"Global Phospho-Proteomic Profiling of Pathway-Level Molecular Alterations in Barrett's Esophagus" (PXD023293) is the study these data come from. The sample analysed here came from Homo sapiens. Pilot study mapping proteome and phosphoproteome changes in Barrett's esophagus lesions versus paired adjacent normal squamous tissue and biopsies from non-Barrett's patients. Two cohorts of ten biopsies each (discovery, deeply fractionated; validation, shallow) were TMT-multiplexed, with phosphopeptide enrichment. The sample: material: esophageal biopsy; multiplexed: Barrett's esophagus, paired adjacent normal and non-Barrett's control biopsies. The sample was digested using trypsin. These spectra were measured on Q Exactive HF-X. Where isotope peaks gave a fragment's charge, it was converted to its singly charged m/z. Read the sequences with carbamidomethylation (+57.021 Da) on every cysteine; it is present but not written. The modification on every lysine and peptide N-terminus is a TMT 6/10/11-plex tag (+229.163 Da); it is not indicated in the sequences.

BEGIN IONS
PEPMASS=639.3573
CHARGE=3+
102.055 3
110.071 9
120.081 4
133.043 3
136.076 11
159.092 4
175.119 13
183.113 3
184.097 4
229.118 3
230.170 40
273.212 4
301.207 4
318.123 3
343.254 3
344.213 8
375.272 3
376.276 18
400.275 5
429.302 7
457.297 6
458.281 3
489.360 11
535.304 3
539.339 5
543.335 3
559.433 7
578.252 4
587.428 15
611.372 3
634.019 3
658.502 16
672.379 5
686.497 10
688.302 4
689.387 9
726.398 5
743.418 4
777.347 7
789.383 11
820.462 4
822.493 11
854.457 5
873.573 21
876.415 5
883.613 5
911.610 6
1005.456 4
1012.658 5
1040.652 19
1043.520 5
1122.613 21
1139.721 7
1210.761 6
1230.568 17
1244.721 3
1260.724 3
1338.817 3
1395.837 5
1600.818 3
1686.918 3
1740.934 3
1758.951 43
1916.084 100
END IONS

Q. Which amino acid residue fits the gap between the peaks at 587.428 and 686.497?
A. Peak-to-peak difference 99.069; matches valine (V), residue mass 99.068.

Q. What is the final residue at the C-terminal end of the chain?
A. Arginine (R).

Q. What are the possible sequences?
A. KVPQEVAQGWCR - 99%

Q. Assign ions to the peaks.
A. 102.055 immonium E, 133.043 immonium C(cam), 159.092 immonium W, 175.119 y1, 230.170 whole tag, 318.123 y2-17, 559.433 a1, 578.252 y4, 587.428 b1, 658.502 a2, 686.497 b2, 777.347 y6, 876.415 y7, 883.613 a4, 911.610 b4, 1005.456 y8, 1012.658 a5, 1040.652 b5, 1139.721 b6, 1210.761 b7, 1230.568 y10, 1338.817 b8, 1395.837 b9

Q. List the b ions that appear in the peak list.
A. b1, b2, b4, b5, b6, b7, b8 and b9.

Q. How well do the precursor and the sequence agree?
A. Taking 639.3574 as the calculated m/z, the error equals -0.2 ppm.

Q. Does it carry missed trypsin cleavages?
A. The missed-cleavage count is 1, with no cut after K1.

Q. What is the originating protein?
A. Ras-related protein Rab-7b (RAB7B, Q96AH8), residues 132 to 143.